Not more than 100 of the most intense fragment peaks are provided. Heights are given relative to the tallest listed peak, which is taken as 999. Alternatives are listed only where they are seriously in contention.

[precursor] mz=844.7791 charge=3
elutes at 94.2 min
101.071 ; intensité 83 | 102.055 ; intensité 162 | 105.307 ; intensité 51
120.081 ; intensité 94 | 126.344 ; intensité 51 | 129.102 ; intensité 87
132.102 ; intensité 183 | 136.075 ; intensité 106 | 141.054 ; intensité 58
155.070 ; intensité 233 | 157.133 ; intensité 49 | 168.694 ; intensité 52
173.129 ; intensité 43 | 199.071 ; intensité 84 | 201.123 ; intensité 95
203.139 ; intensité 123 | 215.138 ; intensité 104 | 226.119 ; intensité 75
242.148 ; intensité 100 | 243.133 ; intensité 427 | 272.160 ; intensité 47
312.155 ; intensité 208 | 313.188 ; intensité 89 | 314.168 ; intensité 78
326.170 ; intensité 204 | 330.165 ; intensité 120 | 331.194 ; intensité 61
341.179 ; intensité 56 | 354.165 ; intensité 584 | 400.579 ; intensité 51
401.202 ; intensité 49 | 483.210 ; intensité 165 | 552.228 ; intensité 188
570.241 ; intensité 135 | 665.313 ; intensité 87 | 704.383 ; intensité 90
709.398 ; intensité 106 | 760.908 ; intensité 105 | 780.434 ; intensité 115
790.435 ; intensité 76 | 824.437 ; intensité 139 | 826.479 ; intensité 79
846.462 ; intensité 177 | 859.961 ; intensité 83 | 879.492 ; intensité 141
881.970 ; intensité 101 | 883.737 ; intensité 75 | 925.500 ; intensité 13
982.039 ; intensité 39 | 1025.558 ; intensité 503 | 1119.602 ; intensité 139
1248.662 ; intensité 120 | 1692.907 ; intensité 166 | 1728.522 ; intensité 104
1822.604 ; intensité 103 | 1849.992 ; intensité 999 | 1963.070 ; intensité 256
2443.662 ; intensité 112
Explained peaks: y1+ at 132.102 | y2+ at 203.139 | y3+ at 331.194 | y6+ at 709.398 | y7+ at 780.434 | y8+ at 879.492 | y15++ at 846.462 | y17+ at 1849.992 | y17++ at 925.500 | y18+ at 1963.070 | y18++ at 982.039 | y19++ at 1025.558 | b3+ at 354.165 | b4+ at 483.210 | b5+ at 570.241 | y3-H2O+ at 313.188 | y3-NH3+ at 314.168 | y10-NH3+ at 1119.602 | b5-H2O+ at 552.228 | b6-H2O+ at 665.313 | a3+ at 326.170 | SL-CO internal at 173.129 | SL internal at 201.123 | EL-CO internal at 215.138 | QL internal at 242.148 | EL internal at 243.133 | LSA internal at 272.160 | LES-H2O internal at 312.155 | LES internal at 330.165 | SAIE internal at 401.202 | Imm-Q at 101.071 | Imm-E at 102.055
Shortlist:
1. (-17.03)-QELESLSAIEAELEKVAHQLQAL	99%
Elemental formula: C111H182N28O39 | Theoretical neutral mass: 2531.3119 Da | Matched intensity: 71% | Backbone bonds with an ion: 11 of 22 | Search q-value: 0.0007

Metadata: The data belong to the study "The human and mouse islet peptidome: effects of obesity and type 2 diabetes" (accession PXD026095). Organisms in this study: Homo sapiens and Mus musculus. Measurement was carried out with no protease digestion. Instrument: Q Exactive.